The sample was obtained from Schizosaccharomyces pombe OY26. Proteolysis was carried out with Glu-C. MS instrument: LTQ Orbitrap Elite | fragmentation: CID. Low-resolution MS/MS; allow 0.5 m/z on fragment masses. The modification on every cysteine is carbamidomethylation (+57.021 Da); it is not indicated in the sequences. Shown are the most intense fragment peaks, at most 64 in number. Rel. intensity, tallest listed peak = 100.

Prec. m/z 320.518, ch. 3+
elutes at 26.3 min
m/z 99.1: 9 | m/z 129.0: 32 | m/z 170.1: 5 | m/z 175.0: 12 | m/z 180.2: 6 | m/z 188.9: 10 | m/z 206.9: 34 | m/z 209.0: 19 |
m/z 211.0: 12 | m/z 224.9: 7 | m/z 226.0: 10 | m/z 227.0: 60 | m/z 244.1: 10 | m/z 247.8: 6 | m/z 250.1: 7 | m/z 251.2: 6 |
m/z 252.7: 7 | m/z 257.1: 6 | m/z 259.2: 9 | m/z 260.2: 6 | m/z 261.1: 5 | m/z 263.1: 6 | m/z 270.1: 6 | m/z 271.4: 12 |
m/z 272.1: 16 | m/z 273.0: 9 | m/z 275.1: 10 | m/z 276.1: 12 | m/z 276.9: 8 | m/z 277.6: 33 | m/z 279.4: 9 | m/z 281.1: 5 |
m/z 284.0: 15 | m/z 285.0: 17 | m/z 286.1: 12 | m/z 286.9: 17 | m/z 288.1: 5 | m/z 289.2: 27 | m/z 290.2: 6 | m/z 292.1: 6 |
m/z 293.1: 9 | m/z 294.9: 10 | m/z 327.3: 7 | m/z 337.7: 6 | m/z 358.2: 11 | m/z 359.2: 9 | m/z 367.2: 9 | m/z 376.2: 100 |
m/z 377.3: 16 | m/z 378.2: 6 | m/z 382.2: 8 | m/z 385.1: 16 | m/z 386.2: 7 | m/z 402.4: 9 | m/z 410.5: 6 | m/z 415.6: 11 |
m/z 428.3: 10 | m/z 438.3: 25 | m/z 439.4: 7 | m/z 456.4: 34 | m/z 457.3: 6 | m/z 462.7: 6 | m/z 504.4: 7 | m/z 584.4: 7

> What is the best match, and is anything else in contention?
ERVAKSNR, probability 99%

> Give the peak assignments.
- y1, 175.0
- y4 2+, 252.7
- y7 3+, 277.6
- y2, 289.2
- b5 2+, 293.1
- y6 2+, 337.7
- y3-H2O, 358.2
- b3-H2O, 367.2
- y3, 376.2
- y3 isotope, 377.3
- b3, 385.1
- b4, 456.4
- b4 isotope, 457.3
- y4, 504.4
- b5, 584.4

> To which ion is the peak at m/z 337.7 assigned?
The annotation at m/z 337.7 is y6 2+, which stands for the last 6 residues (VAKSNR), charge 2+.

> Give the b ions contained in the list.
b3, b4 and b5.